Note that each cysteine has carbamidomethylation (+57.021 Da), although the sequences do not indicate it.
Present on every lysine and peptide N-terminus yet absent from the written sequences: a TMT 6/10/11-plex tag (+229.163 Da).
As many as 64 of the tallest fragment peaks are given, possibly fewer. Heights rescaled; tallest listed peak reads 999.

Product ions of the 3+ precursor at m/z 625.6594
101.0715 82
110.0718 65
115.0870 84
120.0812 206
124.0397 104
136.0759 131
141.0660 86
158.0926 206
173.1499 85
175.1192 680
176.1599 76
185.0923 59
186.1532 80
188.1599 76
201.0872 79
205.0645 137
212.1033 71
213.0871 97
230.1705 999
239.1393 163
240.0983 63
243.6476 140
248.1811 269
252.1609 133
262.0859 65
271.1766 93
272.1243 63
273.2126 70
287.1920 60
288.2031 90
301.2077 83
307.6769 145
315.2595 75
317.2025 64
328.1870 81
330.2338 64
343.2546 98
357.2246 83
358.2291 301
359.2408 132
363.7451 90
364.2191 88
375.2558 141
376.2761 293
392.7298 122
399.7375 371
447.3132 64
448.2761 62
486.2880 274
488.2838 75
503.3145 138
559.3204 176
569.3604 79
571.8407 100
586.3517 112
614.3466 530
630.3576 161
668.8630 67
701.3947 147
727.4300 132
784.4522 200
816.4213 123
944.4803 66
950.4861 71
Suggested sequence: QQQLGM[Oxidation]GADAAAEALR [99%]
Modified residues: oxidation on M6
Elemental formula: C74[13C]4H132N23[15N]O27S
Theoretical neutral mass: 1873.9519 Da
Matched intensity: 51%
Cleavages seen: 14 of 15
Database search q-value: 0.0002
Fragment ions:
175.1192 → y(1) +R
288.2031 → y(2) +L
359.2408 → y(3) +A
488.2838 → y(4) +E
559.3204 → y(5) +A
630.3576 → y(6) +A
701.3947 → y(7) +A
816.4213 → y(8) +D
944.4803 → y(10) +GA
358.2291 → b(1) +Q
486.2880 → b(2) +Q
614.3466 → b(3) +Q
727.4300 → b(4) +L
784.4522 → b(5) +G
158.0926 → y(1)-NH3
271.1766 → y(2)-NH3
330.2338 → a(1)
586.3517 → a(3)
262.0859 → internal GM[Oxidation]G
272.1243 → internal AAE
101.0715 → Q immonium
230.1705 → whole tag

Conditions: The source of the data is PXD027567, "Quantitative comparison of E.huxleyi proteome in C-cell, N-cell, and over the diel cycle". The sample comes from Emiliania huxleyi. Enzyme: trypsin. Acquisition details: instrument Q Exactive HF, fragmentation HCD.